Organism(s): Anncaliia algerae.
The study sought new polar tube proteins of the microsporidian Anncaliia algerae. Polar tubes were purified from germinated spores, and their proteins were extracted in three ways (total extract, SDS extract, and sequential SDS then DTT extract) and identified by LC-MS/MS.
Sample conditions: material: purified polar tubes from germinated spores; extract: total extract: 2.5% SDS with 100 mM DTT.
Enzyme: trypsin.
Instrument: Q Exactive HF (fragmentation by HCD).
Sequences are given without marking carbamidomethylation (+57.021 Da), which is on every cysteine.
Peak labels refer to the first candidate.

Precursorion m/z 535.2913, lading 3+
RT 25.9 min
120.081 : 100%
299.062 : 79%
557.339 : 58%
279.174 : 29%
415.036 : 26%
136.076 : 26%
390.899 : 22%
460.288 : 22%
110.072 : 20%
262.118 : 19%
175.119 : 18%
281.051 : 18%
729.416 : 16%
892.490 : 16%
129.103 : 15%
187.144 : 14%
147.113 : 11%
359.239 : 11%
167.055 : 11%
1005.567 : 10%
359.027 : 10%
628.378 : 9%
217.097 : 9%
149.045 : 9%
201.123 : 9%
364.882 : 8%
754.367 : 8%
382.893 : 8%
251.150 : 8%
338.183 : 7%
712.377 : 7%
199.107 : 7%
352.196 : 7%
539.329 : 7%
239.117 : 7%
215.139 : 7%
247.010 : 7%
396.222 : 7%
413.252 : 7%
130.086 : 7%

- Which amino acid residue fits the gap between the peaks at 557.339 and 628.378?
  The separation is 71.039, consistent with alanine (A) at residue mass 71.037.

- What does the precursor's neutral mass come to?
  The neutral mass is 1602.852 Da, from (m/z − 1.00728) × 3.

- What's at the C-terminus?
  Arginine (R)

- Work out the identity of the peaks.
  110.07 Imm-H, 120.08 Imm-F, 136.08 Imm-Y, 175.12 y1, 199.11 int PT, 201.12 int VT, 251.15 int HL, 262.12 b2, 279.17 y5^2+, 338.18 int VTH, 352.20 int THL, 359.24 y3, 460.29 y4, 539.33 y5-H2O, 557.34 y5, 628.38 y6, 712.38 b6, 892.49 y8, 1005.57 y9

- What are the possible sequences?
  {"FNVTHLYTAPTAIR": 0.99}

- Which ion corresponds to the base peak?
  That's Imm-F at m/z 120.081, in other words the immonium ion of phenylalanine.

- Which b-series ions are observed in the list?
  b2 and b6.